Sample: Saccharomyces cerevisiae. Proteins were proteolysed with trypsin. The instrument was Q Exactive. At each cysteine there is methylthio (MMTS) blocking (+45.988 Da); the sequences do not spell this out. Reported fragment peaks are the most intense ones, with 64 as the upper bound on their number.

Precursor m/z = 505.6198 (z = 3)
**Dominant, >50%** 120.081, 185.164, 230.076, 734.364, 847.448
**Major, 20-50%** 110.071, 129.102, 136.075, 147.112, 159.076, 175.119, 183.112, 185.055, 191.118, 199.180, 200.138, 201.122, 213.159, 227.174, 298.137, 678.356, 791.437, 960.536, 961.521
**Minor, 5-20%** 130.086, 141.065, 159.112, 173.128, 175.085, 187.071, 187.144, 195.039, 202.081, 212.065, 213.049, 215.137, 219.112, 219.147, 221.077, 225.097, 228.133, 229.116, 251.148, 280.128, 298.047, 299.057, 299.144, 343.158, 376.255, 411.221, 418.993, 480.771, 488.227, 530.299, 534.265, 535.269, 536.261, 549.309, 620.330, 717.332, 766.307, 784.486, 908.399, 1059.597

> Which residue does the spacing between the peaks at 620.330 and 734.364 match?
Measured gap 114.034 versus residue mass 114.043: a match to asparagine (N).

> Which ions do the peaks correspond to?
147.112 -> y1, 376.255 -> y3, 620.330 -> y5, 734.364 -> y6, 847.448 -> y7, 960.536 -> y8, 480.771 -> y8²⁺, 1059.597 -> y9, 530.299 -> y9²⁺, 230.076 -> b2, 343.158 -> b3, 129.102 -> y1-H2O, 130.086 -> y1-NH3, 717.332 -> y6-NH3, 212.065 -> b2-H2O, 213.049 -> b2-NH3, 202.081 -> a2

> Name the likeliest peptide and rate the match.
1. DNILVIINDETKK: 0.99

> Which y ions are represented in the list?
y1, y3, y5, y6, y7, y8 and y9.

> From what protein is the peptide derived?
Vacuolar protein sorting-associated protein 41 (VPS41, P38959), residues 948 to 960.